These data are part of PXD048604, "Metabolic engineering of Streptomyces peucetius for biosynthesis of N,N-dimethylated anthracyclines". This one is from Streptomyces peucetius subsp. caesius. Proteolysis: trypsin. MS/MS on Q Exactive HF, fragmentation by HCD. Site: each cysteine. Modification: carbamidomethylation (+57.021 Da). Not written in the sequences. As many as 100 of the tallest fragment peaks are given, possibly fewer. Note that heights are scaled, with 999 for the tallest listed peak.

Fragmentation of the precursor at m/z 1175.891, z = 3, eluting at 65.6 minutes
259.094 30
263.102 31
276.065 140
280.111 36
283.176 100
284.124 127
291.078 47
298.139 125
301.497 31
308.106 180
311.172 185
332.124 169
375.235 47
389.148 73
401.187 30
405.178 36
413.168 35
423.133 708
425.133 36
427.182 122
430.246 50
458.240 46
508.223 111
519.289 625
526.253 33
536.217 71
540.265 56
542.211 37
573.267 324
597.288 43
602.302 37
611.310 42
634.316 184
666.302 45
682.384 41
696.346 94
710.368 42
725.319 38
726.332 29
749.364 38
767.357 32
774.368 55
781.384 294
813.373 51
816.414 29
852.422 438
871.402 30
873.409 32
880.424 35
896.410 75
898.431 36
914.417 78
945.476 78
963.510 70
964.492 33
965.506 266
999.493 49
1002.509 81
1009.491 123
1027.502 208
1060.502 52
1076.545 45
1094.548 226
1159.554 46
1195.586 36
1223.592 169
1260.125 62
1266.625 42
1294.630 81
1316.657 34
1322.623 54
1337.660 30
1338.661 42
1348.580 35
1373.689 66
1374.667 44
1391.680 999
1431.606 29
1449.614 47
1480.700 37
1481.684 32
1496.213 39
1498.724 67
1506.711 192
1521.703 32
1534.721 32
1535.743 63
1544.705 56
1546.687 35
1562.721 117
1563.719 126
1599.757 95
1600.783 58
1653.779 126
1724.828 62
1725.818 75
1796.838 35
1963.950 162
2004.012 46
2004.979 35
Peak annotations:
* 375.24 = y3
* 519.29 = y5
* 634.32 = y6
* 781.38 = y7
* 852.42 = y8
* 965.51 = y9
* 1094.55 = y10
* 1223.59 = y11
* 1294.63 = y12
* 1391.68 = y13
* 696.35 = y13 2+
* 1506.71 = y14
* 1653.78 = y15
* 1724.83 = y16
* 898.43 = y17 2+
* 1963.95 = y19
* 308.11 = b2
* 423.13 = b3
* 536.22 = b4
* 1348.58 = b11
* 725.32 = b12 2+
* 1562.72 = b13
* 1076.55 = y10-H2O
* 1374.67 = y13-NH3
* 1600.78 = y30-H2O 2+
* 1498.72 = b13-CH4SO
* 1544.71 = b13-H2O
* 280.11 = a2
* 508.22 = a4
* 1534.72 = a13
* 259.09 = internal EE
* 263.10 = internal FD
* 276.07 = internal CD
* 284.12 = internal DPA
* 298.14 = internal PAE
* 311.17 = internal PAAA
* 389.15 = internal CDL
* 401.19 = internal PGVM(ox)
* 405.18 = internal AAFD
* 413.17 = internal DPAE
* 427.18 = internal PAEE
* 458.24 = internal PAAAF
* 540.27 = internal PAEEL
* 573.27 = internal PAAAFD
* 666.30 = internal PGVM(ox)QH
* 1563.72 = b13 iso1
* 1725.82 = y16 iso1
Assignment: FCDLPGVM(ox)QHFTIPAAAFDPAEELAFDGSSIR (confidence 99%)
Molecular formula: C158H233N39O49S2
Calculated mass: 3524.6381 Da
Explained intensity: 72%
Backbone bonds with an ion: 20 of 31
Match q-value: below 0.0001
Observed mass: 3524.651 Da
Order taken from the database: F1-C2, P5-F11, P14-A15, G28-S29, S30-R32